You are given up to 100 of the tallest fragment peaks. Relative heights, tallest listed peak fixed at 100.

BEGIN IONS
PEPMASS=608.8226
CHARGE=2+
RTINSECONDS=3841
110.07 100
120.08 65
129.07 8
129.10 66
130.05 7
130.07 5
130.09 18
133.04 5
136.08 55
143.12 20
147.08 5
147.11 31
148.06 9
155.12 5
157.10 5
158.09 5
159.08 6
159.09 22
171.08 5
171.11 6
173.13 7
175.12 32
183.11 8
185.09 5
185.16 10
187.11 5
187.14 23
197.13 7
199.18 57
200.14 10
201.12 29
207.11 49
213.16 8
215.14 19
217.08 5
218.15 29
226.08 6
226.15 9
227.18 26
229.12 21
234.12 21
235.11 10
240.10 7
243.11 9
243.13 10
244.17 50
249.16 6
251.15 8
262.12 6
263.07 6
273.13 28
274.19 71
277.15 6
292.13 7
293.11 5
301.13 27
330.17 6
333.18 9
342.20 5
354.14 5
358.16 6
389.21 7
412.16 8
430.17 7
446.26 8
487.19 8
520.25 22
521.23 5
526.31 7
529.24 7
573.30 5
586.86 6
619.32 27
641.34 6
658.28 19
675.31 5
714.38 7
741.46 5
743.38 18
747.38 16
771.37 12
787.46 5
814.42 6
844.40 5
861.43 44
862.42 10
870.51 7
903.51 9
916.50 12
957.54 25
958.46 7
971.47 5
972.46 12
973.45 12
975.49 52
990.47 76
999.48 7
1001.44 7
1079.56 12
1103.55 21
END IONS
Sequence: ILENQVMDVR
Match confidence: moderate
Other contenders: LLENQVMDVR [very low]
Mass alone cannot separate the I and L versions.
Peak identities (top candidate):
158.09  y1-NH3
175.12  y1
199.18  a2
227.18  b2
274.19  y2
389.21  y3
520.25  y4
619.32  y5
747.38  y6
844.40  y7-NH3
861.43  y7
972.46  y8-H2O
973.45  y8-NH3
990.47  y8
1103.55  y9

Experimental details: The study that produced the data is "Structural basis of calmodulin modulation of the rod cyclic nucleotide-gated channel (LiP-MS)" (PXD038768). This one is from Bos taurus. Conditions of this sample: material: rod outer segment membranes. The digesting enzyme was trypsin. Recorded with HCD fragmentation (instrument: Orbitrap Exploris 480).